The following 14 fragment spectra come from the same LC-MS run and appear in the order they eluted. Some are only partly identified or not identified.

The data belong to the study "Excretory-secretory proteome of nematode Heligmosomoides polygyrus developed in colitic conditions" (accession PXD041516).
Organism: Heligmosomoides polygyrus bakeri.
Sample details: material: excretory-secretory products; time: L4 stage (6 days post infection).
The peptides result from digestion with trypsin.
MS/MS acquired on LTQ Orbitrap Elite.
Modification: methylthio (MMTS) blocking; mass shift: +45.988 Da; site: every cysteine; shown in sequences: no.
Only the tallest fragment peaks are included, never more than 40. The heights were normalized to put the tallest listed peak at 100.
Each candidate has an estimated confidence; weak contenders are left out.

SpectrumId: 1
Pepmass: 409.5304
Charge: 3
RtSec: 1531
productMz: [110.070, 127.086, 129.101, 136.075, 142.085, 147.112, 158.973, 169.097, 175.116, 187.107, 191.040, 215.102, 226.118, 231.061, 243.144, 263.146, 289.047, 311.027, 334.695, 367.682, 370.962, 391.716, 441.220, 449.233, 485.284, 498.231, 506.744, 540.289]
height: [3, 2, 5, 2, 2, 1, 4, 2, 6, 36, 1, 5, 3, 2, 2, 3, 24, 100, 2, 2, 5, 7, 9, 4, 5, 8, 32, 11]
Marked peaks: 175.12 y1, 441.22 y3, 540.29 y4, 334.70 y5^2, 391.72 y6^2, 449.23 y7^2, 506.74 y8^2, 215.10 b2, 498.23 y8-17^2, 187.11 a2, 231.06 int. DD, 243.14 int. NK, 110.07 imm(H)
Leading candidate: DVDDNKVEHR [very high]
Molecular formula: C49H79N17O20
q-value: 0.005
Neutral mass: 1225.569 Da
Residues whose order the peaks leave open: D1-V2, E8-H9

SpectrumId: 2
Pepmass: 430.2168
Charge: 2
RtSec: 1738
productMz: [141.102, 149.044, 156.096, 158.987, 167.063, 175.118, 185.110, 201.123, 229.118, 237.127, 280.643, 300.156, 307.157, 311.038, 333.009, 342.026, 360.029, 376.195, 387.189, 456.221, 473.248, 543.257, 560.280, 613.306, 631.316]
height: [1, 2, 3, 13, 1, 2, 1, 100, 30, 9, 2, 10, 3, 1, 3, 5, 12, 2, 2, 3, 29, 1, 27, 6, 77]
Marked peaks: 175.12 y1, 560.28 y4, 280.64 y4^2, 631.32 y5, 229.12 b2, 300.16 b3, 543.26 y4-17, 613.31 y5-18, 307.16 y5-18^2, 201.12 a2
Leading candidate: VEAQEQR [very low]
Neutral mass: 858.419 Da

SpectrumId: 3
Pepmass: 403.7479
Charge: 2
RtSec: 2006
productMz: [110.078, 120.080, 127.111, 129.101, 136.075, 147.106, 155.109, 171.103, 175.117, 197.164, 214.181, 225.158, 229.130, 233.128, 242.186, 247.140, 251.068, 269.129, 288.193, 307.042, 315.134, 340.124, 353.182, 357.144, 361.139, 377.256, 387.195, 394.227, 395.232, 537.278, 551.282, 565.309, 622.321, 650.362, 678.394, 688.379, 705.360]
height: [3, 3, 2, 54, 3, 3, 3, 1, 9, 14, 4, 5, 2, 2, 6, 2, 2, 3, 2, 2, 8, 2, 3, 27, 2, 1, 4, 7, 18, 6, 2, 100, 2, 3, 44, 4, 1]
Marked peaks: 175.12 y1, 565.31 y5, 678.39 y6, 242.19 b2, 229.13 y2-17, 225.16 b2-17, 377.26 a3, 395.23 p-17^2, 136.08 imm(Y)
Leading candidate: KIYGVAR [very low]
Neutral mass: 805.481 Da

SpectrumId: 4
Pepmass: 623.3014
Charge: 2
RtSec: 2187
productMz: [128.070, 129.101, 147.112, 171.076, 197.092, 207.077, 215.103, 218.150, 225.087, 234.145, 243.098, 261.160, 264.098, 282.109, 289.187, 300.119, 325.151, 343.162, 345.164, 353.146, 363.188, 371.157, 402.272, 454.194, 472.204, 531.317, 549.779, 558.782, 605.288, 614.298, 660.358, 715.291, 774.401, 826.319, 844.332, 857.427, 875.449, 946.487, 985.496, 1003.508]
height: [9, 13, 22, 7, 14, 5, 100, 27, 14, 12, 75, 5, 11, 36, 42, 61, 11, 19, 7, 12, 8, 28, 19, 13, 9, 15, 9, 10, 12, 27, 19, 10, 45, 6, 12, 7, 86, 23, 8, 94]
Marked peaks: no ion series assigned
Leading candidate: unassigned
Neutral mass: 1244.588 Da

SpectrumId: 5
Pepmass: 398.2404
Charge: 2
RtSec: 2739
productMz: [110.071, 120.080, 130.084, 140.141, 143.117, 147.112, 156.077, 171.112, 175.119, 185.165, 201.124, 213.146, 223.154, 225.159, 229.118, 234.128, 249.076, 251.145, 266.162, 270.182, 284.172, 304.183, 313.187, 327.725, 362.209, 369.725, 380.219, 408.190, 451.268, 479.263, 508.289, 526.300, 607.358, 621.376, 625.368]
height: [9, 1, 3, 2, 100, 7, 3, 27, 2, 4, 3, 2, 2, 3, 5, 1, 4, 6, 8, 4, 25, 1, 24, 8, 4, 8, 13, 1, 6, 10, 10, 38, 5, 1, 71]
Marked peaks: 147.11 y1, 284.17 y2, 526.30 y4, 625.37 y5, 313.19 y5^2, 369.73 y6^2, 171.11 b2, 270.18 b3, 130.08 y1-17, 266.16 y2-18, 508.29 y4-18, 607.36 y5-18, 304.18 y5-18^2, 143.12 a2, 201.12 int. VE-28, 229.12 int. VE, 479.26 int. VELH, 110.07 imm(H)
Leading candidate: GLVELHK [moderate]
Neutral mass: 794.466 Da

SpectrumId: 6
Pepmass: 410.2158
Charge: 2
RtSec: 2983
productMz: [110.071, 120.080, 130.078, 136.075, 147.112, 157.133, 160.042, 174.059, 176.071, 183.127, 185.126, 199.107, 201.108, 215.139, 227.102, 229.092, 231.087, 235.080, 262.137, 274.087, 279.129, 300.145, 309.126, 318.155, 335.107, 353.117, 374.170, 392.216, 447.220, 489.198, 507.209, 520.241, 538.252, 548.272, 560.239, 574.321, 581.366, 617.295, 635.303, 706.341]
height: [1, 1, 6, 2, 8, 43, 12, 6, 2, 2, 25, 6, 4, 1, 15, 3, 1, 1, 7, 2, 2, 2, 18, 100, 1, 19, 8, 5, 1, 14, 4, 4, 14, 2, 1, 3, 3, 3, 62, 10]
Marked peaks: 147.11 y1, 262.14 y2, 538.25 y4, 635.30 y5, 318.16 y5^2, 706.34 y6, 185.13 b2, 520.24 y4-18, 617.30 y5-18, 157.13 a2, 199.11 int. PE-28, 227.10 int. PE, 374.17 int. PEF, 489.20 int. PEFD, 120.08 imm(F)
Leading candidate: LAPEFDK [moderate]
Neutral mass: 818.417 Da

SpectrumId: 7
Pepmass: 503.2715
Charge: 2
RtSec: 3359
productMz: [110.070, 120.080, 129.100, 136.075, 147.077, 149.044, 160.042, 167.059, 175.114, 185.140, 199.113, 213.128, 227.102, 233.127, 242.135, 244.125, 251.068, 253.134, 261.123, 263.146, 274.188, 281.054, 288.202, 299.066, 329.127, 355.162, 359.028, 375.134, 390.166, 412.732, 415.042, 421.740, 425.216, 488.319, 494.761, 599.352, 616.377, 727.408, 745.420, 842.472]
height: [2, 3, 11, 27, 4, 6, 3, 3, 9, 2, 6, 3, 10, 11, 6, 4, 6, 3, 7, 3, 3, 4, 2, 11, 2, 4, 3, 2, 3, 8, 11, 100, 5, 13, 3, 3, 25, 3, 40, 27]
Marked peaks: 274.19 y2, 488.32 y4, 616.38 y5, 745.42 y6, 842.47 y7, 421.74 y7^2, 261.12 b2, 390.17 b3, 599.35 y5-17, 727.41 y6-18, 412.73 y7-18^2, 233.13 a2, 494.76 p-17^2, 227.10 int. PE, 355.16 int. PEQ, 136.08 imm(Y)
Leading candidate: YPEQTLVR [high]
Molecular formula: C45H72N12O14
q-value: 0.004
Neutral mass: 1004.528 Da
Residues whose order the peaks leave open: T5-L6, V7-R8

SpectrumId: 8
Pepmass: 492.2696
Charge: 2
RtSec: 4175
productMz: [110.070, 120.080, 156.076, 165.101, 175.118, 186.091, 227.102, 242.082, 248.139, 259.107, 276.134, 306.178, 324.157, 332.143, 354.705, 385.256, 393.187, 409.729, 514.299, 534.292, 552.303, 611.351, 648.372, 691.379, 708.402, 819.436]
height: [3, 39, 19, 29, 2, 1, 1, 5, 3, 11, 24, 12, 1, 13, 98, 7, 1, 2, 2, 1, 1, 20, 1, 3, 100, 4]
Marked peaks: 175.12 y1, 385.26 y3, 514.30 y4, 611.35 y5, 306.18 y5^2, 708.40 y6, 354.71 y6^2, 276.13 b2, 691.38 y6-17, 819.44 y7-17, 409.73 y7-18^2, 259.11 b2-17, 248.14 a2, 227.10 int. PE, 324.16 int. PPE, 534.29 int. PPEPI, 120.08 imm(F)
Leading candidate: FQPPEPIR [high]
Molecular formula: C46H70N12O12
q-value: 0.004
Neutral mass: 982.525 Da
Residues whose order the peaks leave open: F1-Q2, P6-I7

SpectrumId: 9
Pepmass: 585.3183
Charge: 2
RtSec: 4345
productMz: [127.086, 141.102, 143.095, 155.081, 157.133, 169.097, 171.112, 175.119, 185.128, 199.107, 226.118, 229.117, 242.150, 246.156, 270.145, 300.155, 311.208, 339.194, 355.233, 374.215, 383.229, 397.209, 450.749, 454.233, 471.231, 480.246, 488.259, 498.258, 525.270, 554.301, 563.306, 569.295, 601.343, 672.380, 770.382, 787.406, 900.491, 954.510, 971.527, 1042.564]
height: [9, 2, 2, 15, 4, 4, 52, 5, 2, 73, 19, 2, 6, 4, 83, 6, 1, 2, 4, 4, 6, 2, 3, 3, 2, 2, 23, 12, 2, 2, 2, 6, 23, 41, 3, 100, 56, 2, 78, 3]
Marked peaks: 175.12 y1, 787.41 y9, 900.49 y10, 450.75 y10^2, 971.53 y11, 199.11 b2, 270.15 b3, 383.23 b4, 770.38 y9-17, 954.51 y11-17, 171.11 a2, 242.15 a3, 355.23 a4, 127.09 int. GP-28, 141.10 int. PA-28, 155.08 int. GP, 157.13 int. AL-28, 169.10 int. PA, 185.13 int. AL
Leading candidate: TPALGGSGGPSLR [moderate]
Neutral mass: 1168.622 Da

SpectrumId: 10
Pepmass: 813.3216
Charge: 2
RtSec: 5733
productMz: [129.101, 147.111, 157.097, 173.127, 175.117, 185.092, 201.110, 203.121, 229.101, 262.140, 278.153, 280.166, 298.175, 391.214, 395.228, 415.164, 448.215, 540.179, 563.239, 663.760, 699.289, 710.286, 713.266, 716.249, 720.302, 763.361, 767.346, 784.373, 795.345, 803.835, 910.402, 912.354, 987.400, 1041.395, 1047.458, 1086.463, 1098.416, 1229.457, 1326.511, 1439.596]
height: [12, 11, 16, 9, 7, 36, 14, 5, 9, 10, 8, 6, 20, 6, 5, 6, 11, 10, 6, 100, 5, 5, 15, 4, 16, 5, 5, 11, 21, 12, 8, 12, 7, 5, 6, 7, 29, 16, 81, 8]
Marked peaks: 147.11 y1, 262.14 y2, 540.18 y4, 710.29 y6, 910.40 y8, 1047.46 y9, 713.27 y12^2, 716.25 b6, 987.40 b9, 1086.46 b10, 129.10 y1-18, 173.13 a2
Leading candidate: SLNDCHSLAVCEDK [high]
Molecular formula: C63H104N18O24S4
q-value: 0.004
Neutral mass: 1624.629 Da
Residues whose order the peaks leave open: S1-L2, N3-C5, S7-L8, C11-E12

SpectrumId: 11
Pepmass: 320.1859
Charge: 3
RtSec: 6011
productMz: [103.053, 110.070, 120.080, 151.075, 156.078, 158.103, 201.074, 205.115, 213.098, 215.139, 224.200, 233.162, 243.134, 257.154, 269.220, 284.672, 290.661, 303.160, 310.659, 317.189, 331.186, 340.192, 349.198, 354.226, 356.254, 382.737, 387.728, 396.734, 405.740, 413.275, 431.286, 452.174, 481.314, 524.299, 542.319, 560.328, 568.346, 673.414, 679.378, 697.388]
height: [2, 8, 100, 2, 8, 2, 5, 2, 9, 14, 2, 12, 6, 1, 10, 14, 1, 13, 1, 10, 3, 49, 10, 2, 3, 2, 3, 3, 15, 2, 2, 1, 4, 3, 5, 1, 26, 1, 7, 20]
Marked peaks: no ion series assigned
Leading candidate: unassigned
Neutral mass: 957.536 Da

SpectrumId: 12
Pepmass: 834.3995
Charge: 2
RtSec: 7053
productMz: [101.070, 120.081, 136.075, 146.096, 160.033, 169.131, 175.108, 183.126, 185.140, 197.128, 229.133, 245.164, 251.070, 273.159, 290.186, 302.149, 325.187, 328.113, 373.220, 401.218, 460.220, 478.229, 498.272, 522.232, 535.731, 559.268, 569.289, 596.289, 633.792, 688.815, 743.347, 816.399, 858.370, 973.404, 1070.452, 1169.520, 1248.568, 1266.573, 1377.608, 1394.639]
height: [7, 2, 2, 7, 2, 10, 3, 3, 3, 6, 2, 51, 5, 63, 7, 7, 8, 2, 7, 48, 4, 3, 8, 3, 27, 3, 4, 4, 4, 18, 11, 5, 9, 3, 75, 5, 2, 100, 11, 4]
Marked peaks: no ion series assigned
Leading candidate: unassigned
Neutral mass: 1666.784 Da

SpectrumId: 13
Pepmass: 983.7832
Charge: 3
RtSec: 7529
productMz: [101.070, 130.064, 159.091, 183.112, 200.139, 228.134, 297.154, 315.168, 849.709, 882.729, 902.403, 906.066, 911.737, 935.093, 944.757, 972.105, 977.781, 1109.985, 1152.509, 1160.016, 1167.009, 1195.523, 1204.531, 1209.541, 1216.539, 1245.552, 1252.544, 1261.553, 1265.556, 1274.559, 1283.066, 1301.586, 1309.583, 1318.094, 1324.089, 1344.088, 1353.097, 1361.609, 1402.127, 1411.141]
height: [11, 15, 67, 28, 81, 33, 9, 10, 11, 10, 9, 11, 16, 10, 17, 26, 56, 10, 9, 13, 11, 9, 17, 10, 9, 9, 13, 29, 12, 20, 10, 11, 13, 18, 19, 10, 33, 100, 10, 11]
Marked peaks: no ion series assigned
Leading candidate: unknown
Neutral mass: 2948.328 Da

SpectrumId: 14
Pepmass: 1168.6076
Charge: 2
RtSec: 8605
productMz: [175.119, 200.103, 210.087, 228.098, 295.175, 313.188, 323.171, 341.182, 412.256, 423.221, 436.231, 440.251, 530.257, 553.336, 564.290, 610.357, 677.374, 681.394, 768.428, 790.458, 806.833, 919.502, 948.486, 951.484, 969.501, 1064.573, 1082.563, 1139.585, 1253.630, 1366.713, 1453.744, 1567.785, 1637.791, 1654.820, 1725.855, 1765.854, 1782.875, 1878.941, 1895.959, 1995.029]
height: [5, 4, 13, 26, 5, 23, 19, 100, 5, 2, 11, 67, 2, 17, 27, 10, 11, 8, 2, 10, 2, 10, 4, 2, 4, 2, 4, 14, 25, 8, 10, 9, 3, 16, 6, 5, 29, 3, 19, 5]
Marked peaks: no ion series assigned
Leading candidate: unassigned
Neutral mass: 2335.201 Da